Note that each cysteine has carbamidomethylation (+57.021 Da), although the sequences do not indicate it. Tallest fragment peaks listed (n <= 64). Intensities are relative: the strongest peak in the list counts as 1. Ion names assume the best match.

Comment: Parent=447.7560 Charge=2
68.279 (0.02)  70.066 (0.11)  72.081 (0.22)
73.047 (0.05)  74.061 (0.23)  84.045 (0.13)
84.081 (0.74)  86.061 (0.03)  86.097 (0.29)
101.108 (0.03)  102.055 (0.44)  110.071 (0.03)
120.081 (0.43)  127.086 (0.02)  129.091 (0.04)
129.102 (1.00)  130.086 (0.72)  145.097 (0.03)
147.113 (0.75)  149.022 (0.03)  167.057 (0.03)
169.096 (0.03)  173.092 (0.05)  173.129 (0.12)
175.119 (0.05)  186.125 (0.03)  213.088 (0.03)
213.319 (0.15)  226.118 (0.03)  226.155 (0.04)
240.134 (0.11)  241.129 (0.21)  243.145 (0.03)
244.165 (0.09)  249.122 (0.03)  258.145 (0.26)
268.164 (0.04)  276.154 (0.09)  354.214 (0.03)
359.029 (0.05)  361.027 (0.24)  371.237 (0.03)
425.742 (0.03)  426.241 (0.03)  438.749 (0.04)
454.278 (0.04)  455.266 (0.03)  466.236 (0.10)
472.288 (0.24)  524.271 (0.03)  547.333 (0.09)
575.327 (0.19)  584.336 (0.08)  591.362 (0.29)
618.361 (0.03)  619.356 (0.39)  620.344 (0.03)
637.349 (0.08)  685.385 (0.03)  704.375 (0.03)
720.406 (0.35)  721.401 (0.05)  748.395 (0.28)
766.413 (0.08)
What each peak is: 74.061 = a1; 84.045 = immonium E-H2O; 84.081 = immonium K-NH3; 86.097 = immonium L/I; 101.108 = immonium K; 102.055 = immonium E; 120.081 = immonium F; 129.102 = y1-H2O; 130.086 = y1-NH3; 147.113 = y1; 241.129 = b2-NH3; 249.122 = internal TF; 258.145 = y2-H2O; 276.154 = y2; 354.214 = b3-NH3; 371.237 = b3; 438.749 = parent-H2O(2+); 454.278 = b4-H2O; 455.266 = b4-NH3; 472.288 = b4; 524.271 = y4; 591.362 = a5; 619.356 = b5; 637.349 = y5; 720.406 = a6; 748.395 = b6
Possible sequences: {"TRITFEK": 0.98}
Modifications: none
Mass error: +0.4 ppm
Intensity explained: 74%
Cleavages seen: 5 of 6
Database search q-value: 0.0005
From protein: C1q domain-containing protein (DPMN_101474, A0A9D4LJE6)
Location: 148-154
Protein's organism: Dreissena polymorpha
Precursor neutral mass: 893.497 Da
Residues the ladder does not order: T1-R2

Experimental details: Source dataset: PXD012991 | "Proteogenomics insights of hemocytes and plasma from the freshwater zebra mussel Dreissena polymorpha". Sample source (organism): Dreissena polymorpha. Enzyme: trypsin. MS/MS acquired on Q Exactive.